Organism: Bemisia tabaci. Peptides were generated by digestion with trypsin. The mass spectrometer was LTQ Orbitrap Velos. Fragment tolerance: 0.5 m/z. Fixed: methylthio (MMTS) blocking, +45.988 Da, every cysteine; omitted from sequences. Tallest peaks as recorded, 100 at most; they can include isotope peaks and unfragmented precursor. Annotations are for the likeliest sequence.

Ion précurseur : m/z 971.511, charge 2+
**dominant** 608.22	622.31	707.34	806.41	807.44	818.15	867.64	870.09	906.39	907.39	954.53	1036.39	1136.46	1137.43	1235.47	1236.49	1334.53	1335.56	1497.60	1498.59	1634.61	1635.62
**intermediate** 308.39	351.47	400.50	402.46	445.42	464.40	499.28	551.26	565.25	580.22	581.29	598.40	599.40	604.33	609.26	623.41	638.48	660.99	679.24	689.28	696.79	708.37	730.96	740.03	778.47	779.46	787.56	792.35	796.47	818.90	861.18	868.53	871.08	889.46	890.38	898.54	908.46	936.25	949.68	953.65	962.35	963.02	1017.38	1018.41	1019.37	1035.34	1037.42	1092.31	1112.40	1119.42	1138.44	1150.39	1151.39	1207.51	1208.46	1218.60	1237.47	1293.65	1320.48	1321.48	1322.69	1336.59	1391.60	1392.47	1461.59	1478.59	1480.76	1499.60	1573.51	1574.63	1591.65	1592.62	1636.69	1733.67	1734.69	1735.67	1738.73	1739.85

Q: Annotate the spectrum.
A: 464.40 y4; 551.26 y5; 622.31 y6; 792.35 y8; 906.39 y9; 1035.34 y10; 1136.46 y11; 1235.47 y12; 1334.53 y13; 1497.60 y14; 1634.61 y15; 818.15 y15^2; 1733.67 y16; 867.64 y16^2; 608.22 b5; 707.34 b6; 806.41 b7; 1036.39 b9; 1150.39 b10; 1207.51 b11; 1320.48 b12; 1391.60 b13; 1478.59 b14; 1591.65 b15; 796.47 b15^2; 1738.73 b16; 870.09 b16^2; 898.54 b17^2; 1017.38 y10-H2O; 1119.42 y11-NH3; 1218.60 y12-NH3; 1480.76 y14-NH3; 689.28 b6-H2O; 1461.59 b14-NH3; 1574.63 b15-NH3; 580.22 a5; 679.24 a6; 604.33 b11^2 or y6-H2O; 1018.41 b9-H2O or y10-NH3; 962.35 parent-H2O^2; 609.26 b5 isotope; 623.41 y6 isotope; 708.37 b6 isotope; 807.44 b7 isotope; 1037.42 b9 isotope; 1137.43 y11 isotope; 1208.46 b11 isotope; 1236.49 y12 isotope; 1321.48 b12 isotope; 1335.56 y13 isotope; 1498.59 y14 isotope; 1635.62 y15 isotope; 1734.69 y16 isotope; 1739.85 b16 isotope

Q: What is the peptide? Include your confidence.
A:
- AHVHYVVTENGIASLFGK - 99%

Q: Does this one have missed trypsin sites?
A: No missed sites.

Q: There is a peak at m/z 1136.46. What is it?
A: The peak at m/z 1136.46 belongs to y11, i.e. the last 11 residues (TENGIASLFGK), charge 1+.

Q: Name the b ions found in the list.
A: b5, b6, b7, b9, b10, b11, b12, b13, b14, b15, b16 and b17.